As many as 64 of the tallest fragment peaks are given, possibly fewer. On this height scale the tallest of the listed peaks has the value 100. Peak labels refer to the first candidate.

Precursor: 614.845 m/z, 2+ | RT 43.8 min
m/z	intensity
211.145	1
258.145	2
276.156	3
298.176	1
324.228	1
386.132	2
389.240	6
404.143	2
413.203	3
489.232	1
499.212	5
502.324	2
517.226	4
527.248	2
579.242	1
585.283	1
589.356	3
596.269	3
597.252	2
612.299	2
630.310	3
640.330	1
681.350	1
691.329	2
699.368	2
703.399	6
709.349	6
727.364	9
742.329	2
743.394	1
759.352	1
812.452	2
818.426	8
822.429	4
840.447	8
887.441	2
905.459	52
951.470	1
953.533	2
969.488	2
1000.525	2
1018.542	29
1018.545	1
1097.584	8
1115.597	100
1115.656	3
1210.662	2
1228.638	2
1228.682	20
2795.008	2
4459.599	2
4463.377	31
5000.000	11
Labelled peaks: 1115.597 is y10 | 905.459 is y8 | 1018.542 is y9 | 1228.682 is precursor | 727.364 is b7 | 818.426 is y7 | 1097.584 is y10-H2O | 840.447 is b8 | 709.349 is b7-H2O | 703.399 is y6 | 389.240 is y3 | 822.429 is b8-H2O | 589.356 is y5 | 413.203 is int. PLSD | 276.156 is y2 | 699.368 is a7 | 887.441 is y8-H2O | 953.533 is b9 | 1000.525 is y9-H2O | 527.248 is int. PLSDN | 502.324 is y4 | 404.143 is int. SDNS | 812.452 is a8 | 258.145 is y2-H2O | 298.176 is int. PLS | 324.228 is b3 | 640.330 is b6 | 211.145 is b2
Peptide: IPLSDNSIIEK, probability 0.99
Molecular formula: C54H93N13O19; Calculated mass: 1227.6711 Da; Matched intensity: 77%; Bonds covered: 9 of 10; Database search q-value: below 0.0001; Precursor neutral mass: 1227.675 Da; Order not shown by the fragments: E10-K11

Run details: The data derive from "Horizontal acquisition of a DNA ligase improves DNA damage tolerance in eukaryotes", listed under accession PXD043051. The biological source of the sample is Adineta vaga. Sample details: material: whole animal soluble protein extract. Digestion was done with trypsin. Instrument | timsTOF Pro.